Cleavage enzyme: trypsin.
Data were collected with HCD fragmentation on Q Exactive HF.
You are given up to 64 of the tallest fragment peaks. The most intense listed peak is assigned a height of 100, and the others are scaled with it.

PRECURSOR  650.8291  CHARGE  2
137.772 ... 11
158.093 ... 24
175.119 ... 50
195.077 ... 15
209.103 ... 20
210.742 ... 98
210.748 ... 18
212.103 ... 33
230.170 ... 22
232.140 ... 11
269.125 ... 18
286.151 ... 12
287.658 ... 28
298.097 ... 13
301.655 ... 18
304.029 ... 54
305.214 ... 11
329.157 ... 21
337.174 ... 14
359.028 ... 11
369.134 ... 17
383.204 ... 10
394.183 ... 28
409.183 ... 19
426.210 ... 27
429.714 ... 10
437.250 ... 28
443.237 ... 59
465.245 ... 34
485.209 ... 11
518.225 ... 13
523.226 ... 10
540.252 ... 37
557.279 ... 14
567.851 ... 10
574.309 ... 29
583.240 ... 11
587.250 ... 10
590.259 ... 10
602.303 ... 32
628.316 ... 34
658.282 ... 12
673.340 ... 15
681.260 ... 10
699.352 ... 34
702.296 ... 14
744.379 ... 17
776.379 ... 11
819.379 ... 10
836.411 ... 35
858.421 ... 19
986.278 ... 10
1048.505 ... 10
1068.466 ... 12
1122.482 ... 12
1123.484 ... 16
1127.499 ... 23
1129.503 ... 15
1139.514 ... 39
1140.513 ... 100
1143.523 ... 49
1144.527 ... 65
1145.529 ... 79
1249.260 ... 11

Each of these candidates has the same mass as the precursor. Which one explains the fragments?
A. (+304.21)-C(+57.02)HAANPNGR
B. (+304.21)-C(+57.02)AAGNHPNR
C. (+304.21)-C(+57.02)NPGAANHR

Candidate A. Matched b and y ions: 13 for A, 3 for B and 3 for C.

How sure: 99%
Peak assignments:
175.119 y1 +R
232.140 y2 +G
443.237 y4 +PN
557.279 y5 +N
628.316 y6 +A
699.352 y7 +A
836.411 y8 +H
465.245 b1 +(+304.21)-C(+57.02)
602.303 b2 +H
673.340 b3 +A
744.379 b4 +A
858.421 b5 +N
429.714 b5^2+
158.093 y1-NH3
329.157 y3-NH3
426.210 y4-NH3
540.252 y5-NH3
819.379 y8-NH3
437.250 a1
574.309 a2
269.125 internal PNG
394.183 internal HAAN
305.214 intact tag